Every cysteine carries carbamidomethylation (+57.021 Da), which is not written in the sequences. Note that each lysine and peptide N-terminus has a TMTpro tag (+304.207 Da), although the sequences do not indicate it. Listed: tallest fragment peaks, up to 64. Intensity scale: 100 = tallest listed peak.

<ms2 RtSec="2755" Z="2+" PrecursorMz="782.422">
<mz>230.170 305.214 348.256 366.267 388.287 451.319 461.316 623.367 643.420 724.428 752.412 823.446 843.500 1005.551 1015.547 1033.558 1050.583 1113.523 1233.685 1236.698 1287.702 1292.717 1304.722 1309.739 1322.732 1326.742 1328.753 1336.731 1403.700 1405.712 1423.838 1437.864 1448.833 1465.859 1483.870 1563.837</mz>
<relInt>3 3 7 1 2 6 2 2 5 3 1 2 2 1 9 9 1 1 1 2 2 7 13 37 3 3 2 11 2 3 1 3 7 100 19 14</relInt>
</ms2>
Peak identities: 451.32 y1 | 623.37 y3 | 752.41 y4 | 823.45 y5 | 461.32 b1 | 1113.52 b7 | 1005.55 y7-H3PO4 | 643.42 b3-H3PO4 | 843.50 b5-H3PO4 | 1015.55 b7-H3PO4 | 1563.84 precursor | 305.21 cleaved tag
Peptide candidates: {"RLS[Phospho]AEGDK": "90%"}
Elemental formula: C51[13C]14H113N14[15N]4O23P
Calculated mass: 1562.8315 Da
Share of listed intensity explained: 17%
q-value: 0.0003
Taxon: Rattus norvegicus
Neutral mass: 1562.829 Da

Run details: The sample was obtained from Rattus norvegicus. Recorded for this sample: material: hippocampus; time: aged (70 weeks old at start); extract: phosphopeptide enrichment; tmt mix: ethanol gavage and water gavage rats; fraction: 5. The proteins underwent trypsin digestion. The measurements were made on Q Exactive HF.